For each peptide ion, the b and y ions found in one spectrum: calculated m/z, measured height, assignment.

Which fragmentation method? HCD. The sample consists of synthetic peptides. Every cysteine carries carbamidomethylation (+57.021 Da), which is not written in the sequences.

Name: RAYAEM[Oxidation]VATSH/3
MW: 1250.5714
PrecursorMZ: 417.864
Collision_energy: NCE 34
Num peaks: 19
156.077 100 y1+
196.108 1 b3++
228.146 7 b2+
231.627 2 b4++
243.109 49 y2+
257.635 1 y5++
296.148 2 b5++
331.152 1 y6++
344.156 24 y3+
369.666 2 b6++
391.209 33 b3+
415.194 40 y4+
419.200 1 b7++
462.246 69 b4+
514.262 15 y5+
591.289 80 b5+
661.297 1 y6+
738.324 14 b6+
837.392 1 b7+

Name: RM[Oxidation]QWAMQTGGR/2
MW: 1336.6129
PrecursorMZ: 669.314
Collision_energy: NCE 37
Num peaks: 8
175.119 100 y1+
289.162 21 y3+
390.210 13 y4+
649.309 32 y6+
689.319 15 b5+
720.346 51 y7+
906.425 44 y8+
1034.484 52 y9+

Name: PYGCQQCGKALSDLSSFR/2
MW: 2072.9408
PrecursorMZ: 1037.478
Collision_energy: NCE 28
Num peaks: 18
175.119 19 y1+
606.234 15 b5+
609.336 70 y5+
724.362 17 y6+
734.293 19 b6+
811.394 37 y7+
878.909 14 y15++
907.420 100 y16++
924.479 42 y8+
988.951 34 y17++
995.516 69 y9+
1079.440 32 b9+
1180.632 38 y11+
1263.561 19 b11+
1340.663 43 y12+
1465.620 31 b13+
1468.721 19 y13+
1665.736 16 b15+

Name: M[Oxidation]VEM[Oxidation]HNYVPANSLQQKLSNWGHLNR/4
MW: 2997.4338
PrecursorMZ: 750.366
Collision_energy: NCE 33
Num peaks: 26
175.119 9 y1+
247.111 7 b2+
289.162 4 y2+
387.649 13 b6++
402.246 8 y3+
469.181 30 b7++
518.715 5 b8++
539.305 7 y4+
596.326 13 y5+
655.013 28 y17+++
676.863 5 y11++
740.892 9 y12++
774.291 12 b6+
782.406 10 y6+
797.434 5 y13++
840.950 10 y14++
896.449 11 y7+
897.972 15 y15++
933.490 18 y16++
937.354 24 b7+
982.016 100 y17++
983.481 24 y8+
1036.423 18 b8+
1096.565 15 y9+
1224.660 9 y10+
1352.718 6 y11+

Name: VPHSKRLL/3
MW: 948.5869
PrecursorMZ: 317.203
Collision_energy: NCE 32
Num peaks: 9
132.102 2 y1+
245.186 1 y2+
308.711 1 y5++
377.240 50 y6++
401.287 5 y3+
425.767 6 y7++
529.382 16 y4+
616.414 100 y5+
753.473 29 y6+

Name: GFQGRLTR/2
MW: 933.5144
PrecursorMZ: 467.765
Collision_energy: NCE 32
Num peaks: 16
175.119 100 y1+
205.097 49 b2+
273.180 3 y4++
276.167 21 y2+
301.690 9 y5++
333.156 11 b3+
365.720 20 y6++
389.251 28 y3+
390.177 3 b4+
439.254 13 y7++
545.352 1 y4+
546.278 19 b5+
602.373 10 y5+
659.362 8 b6+
730.432 6 y6+
760.410 34 b7+

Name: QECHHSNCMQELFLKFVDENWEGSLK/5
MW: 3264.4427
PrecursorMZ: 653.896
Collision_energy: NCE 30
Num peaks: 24
147.113 29 y1+
258.108 11 b2+
260.197 14 y2+
267.150 2 y5++
347.229 7 y3+
360.190 7 y6++
404.250 100 y4+
438.159 3 b10+++
527.185 30 b8++
533.293 84 y5+
592.705 34 b9++
656.734 28 b10++
719.372 46 y6+
721.256 53 b11++
726.362 7 y12++
777.798 26 b12++
779.289 3 b6+
833.415 13 y7+
851.332 9 b13++
856.438 10 y14++
907.874 11 b14++
977.501 6 y16++
1176.553 3 y10+
1323.622 3 y11+

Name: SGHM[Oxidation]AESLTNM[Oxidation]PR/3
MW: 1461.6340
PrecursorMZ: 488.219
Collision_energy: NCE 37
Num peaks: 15
145.061 4 b2+
175.119 31 y1+
272.172 73 y2+
282.120 70 b3+
315.121 6 b6++
358.637 9 b7++
419.207 35 y3+
429.155 55 b4+
500.192 35 b5+
533.250 77 y4+
629.235 35 b6+
634.298 100 y5+
716.267 32 b7+
829.351 6 b8+
834.414 7 y7+

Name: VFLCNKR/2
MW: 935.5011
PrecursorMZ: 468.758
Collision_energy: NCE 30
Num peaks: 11
175.119 12 y1+
247.144 32 b2+
289.147 5 y4++
303.214 3 y2+
345.689 32 y5++
360.228 3 b3+
417.257 9 y3+
419.224 58 y6++
577.287 54 y4+
690.372 100 y5+
837.440 25 y6+